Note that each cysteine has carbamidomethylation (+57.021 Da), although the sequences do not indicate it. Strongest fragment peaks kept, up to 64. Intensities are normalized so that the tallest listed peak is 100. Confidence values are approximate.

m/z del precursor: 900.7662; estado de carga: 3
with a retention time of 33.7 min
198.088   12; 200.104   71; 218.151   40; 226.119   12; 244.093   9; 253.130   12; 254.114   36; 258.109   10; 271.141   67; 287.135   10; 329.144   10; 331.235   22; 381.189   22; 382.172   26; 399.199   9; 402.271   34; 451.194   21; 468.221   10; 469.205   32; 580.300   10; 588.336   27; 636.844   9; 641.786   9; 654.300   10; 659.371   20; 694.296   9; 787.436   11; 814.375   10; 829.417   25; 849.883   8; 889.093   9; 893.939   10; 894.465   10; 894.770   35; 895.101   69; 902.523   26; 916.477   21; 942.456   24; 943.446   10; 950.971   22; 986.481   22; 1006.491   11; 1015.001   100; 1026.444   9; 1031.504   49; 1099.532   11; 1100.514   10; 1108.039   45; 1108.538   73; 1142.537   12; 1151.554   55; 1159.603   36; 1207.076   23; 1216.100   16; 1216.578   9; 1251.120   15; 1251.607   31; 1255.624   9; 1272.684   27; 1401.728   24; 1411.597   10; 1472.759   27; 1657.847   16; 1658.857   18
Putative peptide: QAAQSWGANEGQAELKDEQAGEAIAK
Match confidence: very high
Error: -0.7 ppm
Backbone bonds with an ion: 21 of 25
Organism: Gibberella zeae
Fragment annotation: 200.104 b2, 218.151 y2, 244.093 int. NE, 253.130 b3-18, 254.114 b3-17, 258.109 int. EQ, 271.141 b3, 287.135 int. AQS, 329.144 int. QAE, 331.235 y3, 381.189 b4-18, 382.172 b4-17, 399.199 b4, 402.271 y4, 468.221 b5-18, 469.205 b5-17, 580.300 y11^2+, 588.336 y6, 636.844 y12^2+, 654.300 b6-18, 659.371 y7, 787.436 y8, 829.417 y16^2+, 893.939 y17^2+, 894.770 precursor-18^3+, 895.101 precursor-17^3+, 916.477 y9, 942.456 y18-17^2+, 950.971 y18^2+, 986.481 y19^2+, 1006.491 y20-17^2+, 1015.001 y20^2+, 1031.504 y10, 1099.532 y21-17^2+, 1108.039 y21^2+, 1108.538 y21^2+ 13C, 1142.537 y22-18^2+, 1151.554 y22^2+, 1159.603 y11, 1207.076 y23-17^2+, 1272.684 y12, 1401.728 y13, 1411.597 b14-17, 1472.759 y14, 1657.847 y16, 1658.857 y16 13C

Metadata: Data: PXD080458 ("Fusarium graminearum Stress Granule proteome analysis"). The sample comes from Fusarium graminearum. Sample details: extract: stress granule-enriched fraction. Cleaved with trypsin. The instrument used was Q Exactive.